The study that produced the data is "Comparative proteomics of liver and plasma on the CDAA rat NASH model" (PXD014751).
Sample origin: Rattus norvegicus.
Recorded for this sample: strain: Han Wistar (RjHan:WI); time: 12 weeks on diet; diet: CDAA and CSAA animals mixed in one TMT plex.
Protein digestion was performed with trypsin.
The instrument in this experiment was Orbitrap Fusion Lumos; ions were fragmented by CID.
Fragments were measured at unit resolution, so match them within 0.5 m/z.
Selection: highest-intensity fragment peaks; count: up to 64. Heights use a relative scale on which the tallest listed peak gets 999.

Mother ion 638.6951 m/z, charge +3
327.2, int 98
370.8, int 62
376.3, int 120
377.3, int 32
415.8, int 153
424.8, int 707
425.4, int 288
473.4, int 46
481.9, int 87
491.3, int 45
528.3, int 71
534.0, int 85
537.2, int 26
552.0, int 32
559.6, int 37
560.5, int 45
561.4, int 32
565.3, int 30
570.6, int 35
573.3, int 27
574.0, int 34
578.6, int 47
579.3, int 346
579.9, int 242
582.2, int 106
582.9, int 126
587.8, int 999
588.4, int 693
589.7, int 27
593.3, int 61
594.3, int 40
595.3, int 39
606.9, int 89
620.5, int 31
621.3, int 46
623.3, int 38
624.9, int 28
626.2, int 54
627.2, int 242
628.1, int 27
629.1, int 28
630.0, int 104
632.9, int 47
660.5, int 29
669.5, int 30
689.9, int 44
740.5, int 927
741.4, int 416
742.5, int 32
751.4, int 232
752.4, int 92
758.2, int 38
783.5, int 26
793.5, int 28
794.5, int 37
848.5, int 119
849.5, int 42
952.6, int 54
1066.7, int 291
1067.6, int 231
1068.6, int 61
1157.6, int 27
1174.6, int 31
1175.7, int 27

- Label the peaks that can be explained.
  376.3 -> y1; 491.3 -> y2; 751.4 -> y4; 848.5 -> y5; 424.8 -> y5^2+; 481.9 -> y6^2+; 1174.6 -> y8; 587.8 -> y8^2+; 528.3 -> b3; 740.5 -> b5; 952.6 -> b7; 1066.7 -> b8; 534.0 -> b8^2+; 582.2 -> b9^2+; 1157.6 -> y8-17; 579.3 -> y8-18^2+ or y8-17^2+; 377.3 -> y1 isotope; 741.4 -> b5 isotope; 752.4 -> y4 isotope; 849.5 -> y5 isotope; 1067.6 -> b8 isotope; 1175.7 -> y8 isotope

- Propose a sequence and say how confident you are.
  [+229.1629]-QGLIVPDNPPYDK[+229.1629]
Estimated confidence: 0.98
Other contenders: nothing close

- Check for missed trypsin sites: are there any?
  None.

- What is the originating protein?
  E2 ubiquitin-conjugating enzyme (Ube2l3, D3Z8W5), residues 36 to 48.

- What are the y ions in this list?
  y1, y2, y4, y5, y6 and y8.

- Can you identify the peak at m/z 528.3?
  The peak at m/z 528.3 is b3: the first 3 residues (QGL), charge 1+.